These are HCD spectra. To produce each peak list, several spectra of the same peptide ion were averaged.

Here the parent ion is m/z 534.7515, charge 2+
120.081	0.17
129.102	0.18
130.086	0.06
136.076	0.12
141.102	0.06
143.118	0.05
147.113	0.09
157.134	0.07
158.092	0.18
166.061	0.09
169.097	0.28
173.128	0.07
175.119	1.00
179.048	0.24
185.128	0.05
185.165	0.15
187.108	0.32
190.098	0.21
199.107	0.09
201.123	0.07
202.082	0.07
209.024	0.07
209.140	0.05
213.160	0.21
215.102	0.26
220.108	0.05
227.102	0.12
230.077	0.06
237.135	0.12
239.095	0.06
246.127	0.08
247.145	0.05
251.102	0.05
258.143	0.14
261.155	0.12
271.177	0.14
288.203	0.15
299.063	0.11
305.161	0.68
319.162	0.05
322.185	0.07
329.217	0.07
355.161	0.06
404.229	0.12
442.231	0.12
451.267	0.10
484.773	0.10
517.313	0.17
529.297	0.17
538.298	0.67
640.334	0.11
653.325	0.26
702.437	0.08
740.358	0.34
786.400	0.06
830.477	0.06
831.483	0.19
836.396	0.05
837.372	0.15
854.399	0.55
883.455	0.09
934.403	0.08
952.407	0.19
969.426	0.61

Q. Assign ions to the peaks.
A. 175.12 is y1, 288.20 is y2, 451.27 is y3, 538.30 is y4, 653.33 is y5, 740.36 is y6, 854.40 is y7, 969.43 is y8, 215.10 is b2, 158.09 is y1-NH3, 271.18 is y2-NH3, 836.40 is y7-H2O, 837.37 is y7-NH3, 952.41 is y8-NH3, 187.11 is a2, 202.08 is internal NS, 230.08 is internal DN, 251.10 is internal SY, 136.08 is imm. Y

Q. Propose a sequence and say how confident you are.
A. VDNSDSYLR
Certainty: 0.99

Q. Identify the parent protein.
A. Glutarate 2-hydroxylase (glaH, P76621), residues 143 to 151.

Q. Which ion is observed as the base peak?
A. The peak at m/z 175.119 is the ion y1, which here means the last residue (R), charge 1+.

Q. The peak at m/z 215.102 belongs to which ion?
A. What appears at m/z 215.102 is b2, namely the first 2 residues (VD), charge 1+.